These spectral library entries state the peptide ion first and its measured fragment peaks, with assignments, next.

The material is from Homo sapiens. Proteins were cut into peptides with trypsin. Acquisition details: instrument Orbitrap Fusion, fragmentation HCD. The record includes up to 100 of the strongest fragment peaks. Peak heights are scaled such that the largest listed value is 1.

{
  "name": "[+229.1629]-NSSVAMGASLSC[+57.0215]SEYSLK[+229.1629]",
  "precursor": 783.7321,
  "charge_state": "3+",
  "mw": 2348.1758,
  "mz": [104.053, 133.043, 136.076, 173.128, 173.452, 173.462, 190.119, 198.087, 201.124, 216.098, 217.082, 230.170, 248.070, 248.181, 260.107, 270.145, 288.156, 303.202, 329.128, 344.695, 359.102, 376.276, 377.112, 400.726, 410.215, 423.721, 429.720, 438.726, 446.133, 463.307, 474.245, 489.360, 508.756, 517.760, 518.278, 544.365, 558.381, 565.298, 575.338, 575.390, 576.392, 589.352, 590.408, 599.011, 599.336, 608.813, 617.346, 617.820, 617.882, 623.336, 631.879, 677.440, 687.382, 688.381, 688.924, 721.450, 724.388, 736.077, 738.453, 739.456, 743.414, 743.663, 761.476, 761.977, 774.465, 774.966, 775.392, 791.429, 806.482, 818.433, 819.424, 846.435, 850.490, 868.499, 876.445, 898.019, 907.530, 919.488, 937.521, 947.482, 955.531, 1006.528, 1014.525, 1015.514, 1016.505, 1021.612, 1034.515, 1113.591, 1115.561, 1129.589, 1147.596, 1149.677, 1150.676, 1184.588, 1202.594, 1216.620, 1234.628, 1262.753, 1315.674, 1402.704],
  "intensity": [0.14, 0.10, 0.09, 0.05, 0.05, 0.16, 0.04, 0.10, 0.08, 0.07, 0.05, 0.26, 0.11, 0.11, 0.04, 0.04, 0.04, 0.05, 0.10, 0.14, 0.06, 0.92, 0.05, 0.04, 0.11, 0.06, 0.04, 0.46, 0.04, 0.04, 0.19, 0.56, 0.15, 0.11, 0.13, 0.05, 0.04, 0.08, 0.27, 0.04, 0.90, 0.08, 0.06, 0.06, 0.07, 0.05, 0.41, 0.09, 0.05, 0.04, 0.28, 0.14, 0.04, 1.00, 0.17, 0.04, 0.08, 0.04, 0.05, 0.86, 0.04, 0.04, 0.14, 0.27, 0.13, 0.25, 0.09, 0.04, 0.06, 0.04, 0.55, 0.28, 0.07, 0.31, 0.40, 0.05, 0.14, 0.09, 0.06, 0.49, 0.46, 0.05, 0.10, 0.07, 0.56, 0.04, 0.42, 0.08, 0.32, 0.15, 0.14, 0.07, 0.07, 0.05, 0.44, 0.06, 0.14, 0.05, 0.05, 0.04],
  "assignment": ["immonium M", "immonium C(cam)", "immonium Y", "int SL-28", "", "", "", "int GAS-18", "int SL", "int GAS", "int SE", "whole tag", "int SC[+57.0215]", "", "int AMG", "int SLS-18", "int SLS", "", "", "", "int C[+57.0215]SE-18", "y1", "int C[+57.0215]SE", "", "", "", "", "", "", "", "", "y2", "", "", "b3", "", "y3-18", "", "", "", "y3", "a4", "", "", "b4-18", "", "b4", "", "", "", "", "", "", "b5", "", "y4-18", "", "", "", "y4", "", "", "", "", "", "", "", "a6", "", "", "b6", "", "y5-18", "y5", "b7", "", "", "a8", "y6-18", "b8", "y6", "", "", "", "b9-18", "", "b9", "", "y7", "b10-18", "b10", "", "", "y8-18", "y8", "b11-18", "b11", "", "y9", "y10"]
}
Conf.: high, 99%

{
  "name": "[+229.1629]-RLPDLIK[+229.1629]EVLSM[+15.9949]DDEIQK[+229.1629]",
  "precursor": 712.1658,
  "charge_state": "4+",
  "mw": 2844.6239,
  "mz": [102.055, 120.080, 136.075, 159.091, 173.459, 179.048, 215.139, 230.170, 243.666, 244.157, 248.181, 252.671, 320.228, 356.221, 376.275, 447.314, 473.325, 475.307, 486.322, 487.307, 489.359, 503.329, 504.334, 504.377, 508.328, 546.025, 569.366, 575.037, 576.355, 617.417, 624.049, 641.057, 641.390, 645.356, 662.389, 673.729, 676.736, 679.065, 679.398, 689.420, 691.662, 691.912, 692.163, 695.394, 695.911, 696.163, 696.415, 700.731, 703.403, 703.662, 707.073, 707.659, 707.911, 708.158, 708.408, 722.411, 728.450, 734.414, 734.747, 737.744, 743.413, 743.745, 746.465, 760.106, 761.990, 771.430, 772.109, 781.440, 786.456, 789.470, 802.504, 802.793, 805.431, 818.532, 824.461, 825.435, 853.045, 861.485, 862.047, 875.843, 876.515, 897.175, 908.326, 930.561, 936.540, 957.515, 961.578, 976.522, 993.573, 1018.589, 1036.101, 1050.600, 1068.101, 1069.113, 1083.112, 1101.619, 1115.115, 1265.468, 1266.466, 1929.425],
  "intensity": [0.03, 0.05, 0.05, 0.06, 0.48, 0.04, 0.04, 0.18, 0.05, 0.10, 0.05, 0.04, 0.03, 0.31, 0.63, 0.04, 0.04, 0.08, 0.04, 0.18, 0.04, 0.05, 1.00, 0.04, 0.11, 0.13, 0.06, 0.04, 0.08, 0.31, 0.05, 0.07, 0.10, 0.04, 0.13, 0.04, 0.03, 0.04, 0.27, 0.06, 0.04, 0.09, 0.11, 0.03, 0.04, 0.12, 0.18, 0.35, 0.04, 0.04, 0.04, 0.05, 0.09, 0.21, 0.17, 0.29, 0.05, 0.08, 0.13, 0.04, 0.07, 0.42, 0.21, 0.05, 0.14, 0.05, 0.05, 0.08, 0.05, 0.04, 0.07, 0.04, 0.04, 0.18, 0.04, 0.04, 0.06, 0.11, 0.06, 0.05, 0.04, 0.06, 0.04, 0.05, 0.14, 0.03, 0.05, 0.10, 0.06, 0.12, 0.03, 0.09, 0.04, 0.08, 0.16, 0.05, 0.23, 0.03, 0.05, 0.08],
  "assignment": ["immonium E", "", "", "", "", "", "", "whole tag", "", "y2-17^2", "", "y2^2", "", "b4^2", "y1", "", "", "b8^3", "y2-18", "y2-17", "", "", "y2", "", "b9^3", "b10^3", "", "b11^3", "", "y3", "b12^3", "", "", "", "b13^3", "", "", "", "", "", "", "", "", "", "", "prec-64^4", "prec-64^4 iso1", "b14^3", "", "", "", "prec-18^4", "prec-17^4", "prec-17^4 iso1", "prec-17^4 iso2", "", "y4-18", "", "", "", "", "b15^3", "y4", "", "b9^2", "", "", "b16^3", "", "", "", "", "", "b10^2", "", "", "b11-18^2", "y5", "b11^2", "", "", "", "", "", "", "", "", "y6", "", "", "y14-64^2", "b14^2", "y14^2", "", "", "", "b15^2", "", "", ""]
}
Conf.: high, 99%